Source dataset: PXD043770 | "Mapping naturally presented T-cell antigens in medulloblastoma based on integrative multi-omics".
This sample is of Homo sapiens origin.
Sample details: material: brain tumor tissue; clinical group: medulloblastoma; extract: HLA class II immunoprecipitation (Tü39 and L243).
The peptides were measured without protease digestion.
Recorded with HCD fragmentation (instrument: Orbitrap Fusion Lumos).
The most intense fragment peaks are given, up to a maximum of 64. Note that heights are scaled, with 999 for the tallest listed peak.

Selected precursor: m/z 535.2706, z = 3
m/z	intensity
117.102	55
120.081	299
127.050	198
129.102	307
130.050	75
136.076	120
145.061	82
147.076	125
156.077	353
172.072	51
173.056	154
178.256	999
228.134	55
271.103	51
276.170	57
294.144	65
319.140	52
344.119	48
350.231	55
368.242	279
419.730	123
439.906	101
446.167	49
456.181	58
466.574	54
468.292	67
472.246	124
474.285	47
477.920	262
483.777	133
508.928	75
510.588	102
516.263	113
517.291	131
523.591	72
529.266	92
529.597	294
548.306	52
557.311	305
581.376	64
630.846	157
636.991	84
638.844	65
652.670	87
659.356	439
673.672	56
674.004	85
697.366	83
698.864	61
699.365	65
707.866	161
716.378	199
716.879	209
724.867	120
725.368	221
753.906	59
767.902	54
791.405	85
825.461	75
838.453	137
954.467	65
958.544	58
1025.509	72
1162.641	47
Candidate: GDNGFFKILRGQDH [99%]
Elemental formula: C71H106N22O21; Monoisotopic mass: 1602.7903 Da; Bonds covered: 11 of 13; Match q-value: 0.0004; From protein: Cathepsin B (CTSB, P07858); Order not shown by the fragments: L9-R10, G11-Q12
Annotation: imm. F (120.081), y2-H2O++ (127.050), a2 (145.061), y1 (156.077), internal NG (172.072), b2 (173.056), y2 (271.103), internal FK (276.170), internal NGF (319.140), b4 (344.119), y7++ (419.730), y11+++ (439.906), y4 (456.181), y12+++ (477.920), y8++ (483.777), y13+++ (516.263), p-H2O+++ (529.266), p-NH3+++ (529.597), y9-H2O++ (548.306), y9++ (557.311), y10++ (630.846), y11++ (659.356), y12-NH3++ (707.866), y12++ (716.378), y12++ iso1 (716.879), b13++ (724.867), y6 (725.368), y7 (838.453)
Likely co-fragmented peptide: VDARVYSYALALKH, charge 3, m/z 535.96; its peaks: y4 (468.292), y5 (581.376), b7 (791.405), b8 (954.467), b9 (1025.509)